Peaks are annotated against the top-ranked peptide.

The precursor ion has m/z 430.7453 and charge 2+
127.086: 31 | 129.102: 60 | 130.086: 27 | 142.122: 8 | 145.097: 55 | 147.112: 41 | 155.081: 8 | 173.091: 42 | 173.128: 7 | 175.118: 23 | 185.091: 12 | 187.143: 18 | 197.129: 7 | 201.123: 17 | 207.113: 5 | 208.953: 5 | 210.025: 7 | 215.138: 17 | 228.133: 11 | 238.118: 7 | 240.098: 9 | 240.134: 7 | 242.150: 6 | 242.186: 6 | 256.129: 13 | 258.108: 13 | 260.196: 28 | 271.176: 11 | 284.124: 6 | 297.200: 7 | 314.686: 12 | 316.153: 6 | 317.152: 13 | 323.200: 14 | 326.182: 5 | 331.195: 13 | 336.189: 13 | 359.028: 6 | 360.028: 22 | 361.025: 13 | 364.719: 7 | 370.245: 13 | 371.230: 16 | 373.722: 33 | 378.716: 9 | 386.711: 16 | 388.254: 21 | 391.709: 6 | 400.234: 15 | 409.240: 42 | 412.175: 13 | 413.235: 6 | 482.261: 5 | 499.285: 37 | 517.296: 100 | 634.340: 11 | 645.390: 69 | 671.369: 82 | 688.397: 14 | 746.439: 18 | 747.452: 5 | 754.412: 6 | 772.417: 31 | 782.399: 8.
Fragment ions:
147.112  y(1)
260.196  y(2)
388.254  y(3)
645.390  y(5)
323.200  y(5)++
746.439  y(6)
373.722  y(6)++
129.102  y(1)-H2O
130.086  y(1)-NH3
242.186  y(2)-H2O
370.245  y(3)-H2O
371.230  y(3)-NH3
314.686  y(5)-NH3++
364.719  y(6)-H2O++
499.285  int EKQL
ID: NTEKQLK (moderate)
Observed mass: 859.476 Da

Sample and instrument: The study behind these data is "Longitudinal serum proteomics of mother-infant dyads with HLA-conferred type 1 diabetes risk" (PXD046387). The biological material was derived from Homo sapiens. The sample: material: cord blood serum; clinical group: HLA-conferred type 1 diabetes risk; time: birth. Enzyme: trypsin. Spectra from Q Exactive HF, fragmentation method HCD.